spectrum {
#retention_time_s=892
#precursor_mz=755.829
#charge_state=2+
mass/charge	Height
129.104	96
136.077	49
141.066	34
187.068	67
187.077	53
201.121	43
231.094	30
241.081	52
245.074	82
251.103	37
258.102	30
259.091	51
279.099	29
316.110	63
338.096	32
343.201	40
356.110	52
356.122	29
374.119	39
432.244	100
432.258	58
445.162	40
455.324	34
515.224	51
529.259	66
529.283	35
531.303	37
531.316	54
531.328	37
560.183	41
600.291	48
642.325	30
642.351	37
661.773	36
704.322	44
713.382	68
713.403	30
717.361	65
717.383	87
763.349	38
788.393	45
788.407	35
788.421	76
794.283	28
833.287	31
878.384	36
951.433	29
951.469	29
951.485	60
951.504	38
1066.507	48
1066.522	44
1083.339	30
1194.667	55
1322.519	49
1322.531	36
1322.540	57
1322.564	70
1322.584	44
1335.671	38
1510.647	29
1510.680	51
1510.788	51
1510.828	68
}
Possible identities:
* ADEEDYAGEVKDLG - very high
Modifications: none
Theoretical neutral mass: 1509.6471 Da
Explained intensity: 34%
Bonds covered: 9 of 13
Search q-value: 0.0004
Source protein: Protein disulfide-isomerase A4 (PDIA4, P13667)
Location: 453-466
Taxon: Homo sapiens
Order not fixed by the main ion series: A1-D2, G8-E9, K11-D12, L13-G14
Identified fragments: imm(Y) = 136.077, b2+ = 187.068, b3+ = 316.110, internal VKD = 343.201, internal DEE-H2O = 356.110, internal DEE = 374.119, y4+ = 432.244, b4+ = 445.162, y5+ = 531.316, b5+ = 560.183, y6-H2O+ = 642.351, b12++ = 661.773, y7+ = 717.383, y8+ = 788.421, b7+ = 794.283, b8-H2O+ = 833.287, y9+ = 951.485, y10+ = 1066.507, b12+ = 1322.540, p+ = 1510.647

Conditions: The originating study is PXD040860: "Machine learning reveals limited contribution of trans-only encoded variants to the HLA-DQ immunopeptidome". The sample derives from Homo sapiens. The sample: run type: fraction series; strain: IHW09090; material: HLA-homozygous B lymphoblastoid cells; medium: RPMI with 15% fetal bovine serum and sodium pyruvate; extract: HLA-DQ-bound peptides (SPVL3 antibody affinity eluate); fraction: RP-HPLC fraction 20. Protease treatment was omitted before the peptides were measured. Spectrometer: TripleTOF 5600.